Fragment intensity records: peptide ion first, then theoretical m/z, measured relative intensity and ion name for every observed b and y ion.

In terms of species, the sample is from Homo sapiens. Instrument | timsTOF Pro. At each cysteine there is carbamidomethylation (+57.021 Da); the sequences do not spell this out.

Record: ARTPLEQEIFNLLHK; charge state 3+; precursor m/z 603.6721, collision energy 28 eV
284.172 = 698 y2
329.193 = 602 b3
334.690 = 889 b6++
397.256 = 543 y3
398.719 = 551 b7++
463.241 = 999 b8++
539.330 = 470 b5
571.322 = 764 y9++
624.383 = 580 y5
668.373 = 257 b6
771.451 = 66 y6
796.431 = 742 b7
884.535 = 492 y7
925.474 = 602 b8
1013.578 = 404 y8
1038.558 = 66 b9

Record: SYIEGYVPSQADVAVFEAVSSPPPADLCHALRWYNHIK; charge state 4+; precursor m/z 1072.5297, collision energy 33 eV
493.229 = 412 b4
713.314 = 404 b6
812.383 = 701 b7
996.007 = 328 y16++
1044.533 = 732 y17++
1088.049 = 709 y18++
1181.100 = 999 y20++

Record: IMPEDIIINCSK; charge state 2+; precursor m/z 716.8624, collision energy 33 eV
234.145 = 542 y2
245.132 = 999 b2
394.175 = 368 y3
508.218 = 386 y4
586.254 = 236 b5
621.302 = 636 y5
699.338 = 273 b6
734.387 = 815 y6
962.498 = 240 y8
1091.540 = 189 y9
1188.593 = 122 y10

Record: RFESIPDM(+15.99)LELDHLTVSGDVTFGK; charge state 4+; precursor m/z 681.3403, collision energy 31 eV
351.203 = 365 y3
405.703 = 502 y8++
423.211 = 999 b7++
433.219 = 605 b3
520.251 = 480 b4
551.319 = 303 y5
633.336 = 679 b5
666.346 = 325 y6
688.346 = 577 y13++
723.367 = 57 y7
809.410 = 508 y15++
810.399 = 325 y8
845.415 = 223 b7
865.952 = 594 y16++
907.443 = 691 b15++
939.469 = 131 y17++
996.983 = 285 y18++
1010.515 = 514 y10
1045.509 = 502 y19++

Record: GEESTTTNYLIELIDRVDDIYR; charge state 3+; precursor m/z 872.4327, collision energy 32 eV
316.114 = 547 b3
403.146 = 684 b4
504.194 = 428 b5
605.241 = 363 b6
820.332 = 107 b8
1006.028 = 696 y16++
1056.552 = 999 y17++
1150.592 = 375 y19++

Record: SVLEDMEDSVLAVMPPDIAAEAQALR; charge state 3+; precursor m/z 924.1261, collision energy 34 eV
359.240 = 556 y3
626.338 = 999 y12++
691.858 = 634 y13++
758.416 = 674 y7
804.344 = 51 b7
829.453 = 539 y8
1251.669 = 152 y12
1388.661 = 421 b13

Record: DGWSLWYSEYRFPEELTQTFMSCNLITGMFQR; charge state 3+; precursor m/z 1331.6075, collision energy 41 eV
303.178 = 858 y2
450.246 = 657 y3
559.251 = 456 b5
581.286 = 416 y4
638.308 = 885 y5
739.356 = 516 y6
745.330 = 422 b6
852.440 = 670 y7
908.394 = 389 b7
917.426 = 852 y15++
965.524 = 268 y8
967.950 = 999 y16++
1029.965 = 563 b16++
1079.567 = 74 y9
1089.013 = 322 y18++
1239.597 = 268 y10
1275.595 = 402 y21++
1287.532 = 644 b10
1326.629 = 241 y11
1334.097 = 436 b21++
1443.633 = 215 b11

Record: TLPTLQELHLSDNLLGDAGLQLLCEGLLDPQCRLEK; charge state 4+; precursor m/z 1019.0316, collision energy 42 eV
465.745 = 999 y7++
526.324 = 151 b5
545.341 = 476 y4
654.382 = 441 b6
664.853 = 459 y11++
705.371 = 273 y5
731.880 = 447 b13++
788.422 = 761 b14++
844.965 = 314 b15++
896.509 = 273 b8
922.474 = 598 y15++
930.483 = 441 y7
966.507 = 314 b18++
1043.045 = 407 y17++
1071.556 = 558 y18++
1146.652 = 314 b10
1164.588 = 511 y20++
1193.099 = 453 y21++
1249.641 = 500 y22++
1363.204 = 320 y24++

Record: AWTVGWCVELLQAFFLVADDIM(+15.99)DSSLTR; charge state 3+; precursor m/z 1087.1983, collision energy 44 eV
359.171 = 650 b3
458.240 = 468 b4
476.283 = 615 y4
515.261 = 482 b5
527.248 = 391 y9++
563.315 = 999 y5
620.280 = 363 y11++
669.814 = 824 y12++
678.342 = 629 y6
701.341 = 461 b6
726.356 = 538 y13++
799.890 = 608 y14++
825.377 = 552 y7
861.371 = 454 b7
938.461 = 447 y8
960.440 = 342 b8
1053.488 = 650 y9
1089.482 = 300 b9
1168.515 = 349 y10
1202.566 = 419 b10
1239.552 = 957 y11
1338.621 = 468 y12
1451.705 = 419 y13

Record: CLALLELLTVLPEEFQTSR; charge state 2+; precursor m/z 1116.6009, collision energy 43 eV
262.151 = 999 y2
458.243 = 203 b4
571.327 = 429 b5
700.370 = 835 b6
926.538 = 663 b8
993.464 = 492 y8
1027.586 = 663 b9
1106.548 = 172 y9
1239.738 = 70 b11
1306.664 = 702 y11
1594.876 = 460 b14

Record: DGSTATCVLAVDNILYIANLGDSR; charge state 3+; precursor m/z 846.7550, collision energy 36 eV
262.151 = 999 y2
361.135 = 396 b4
434.199 = 478 y4
504.759 = 627 y9++
547.283 = 724 y5
661.326 = 256 y6
732.363 = 613 y7
792.319 = 376 b8
845.448 = 396 y8
905.403 = 362 b9
976.440 = 145 b10
1008.511 = 357 y9
1121.595 = 227 y10
1190.536 = 400 b12

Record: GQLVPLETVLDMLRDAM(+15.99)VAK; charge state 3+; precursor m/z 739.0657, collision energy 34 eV
299.171 = 999 b3
317.218 = 447 y3
398.240 = 904 b4
525.775 = 402 y9++
535.291 = 212 y5
739.889 = 396 y13++
804.410 = 614 y14++
838.467 = 279 b8
860.952 = 273 y15++
909.479 = 904 y16++
959.013 = 541 y17++
1015.555 = 179 y18++
1050.543 = 201 y9

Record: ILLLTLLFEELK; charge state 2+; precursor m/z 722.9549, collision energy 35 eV
227.175 = 739 b2
518.282 = 529 y4
665.350 = 460 y5
778.435 = 539 y6
891.519 = 999 y7
992.566 = 350 y8
1218.734 = 649 y10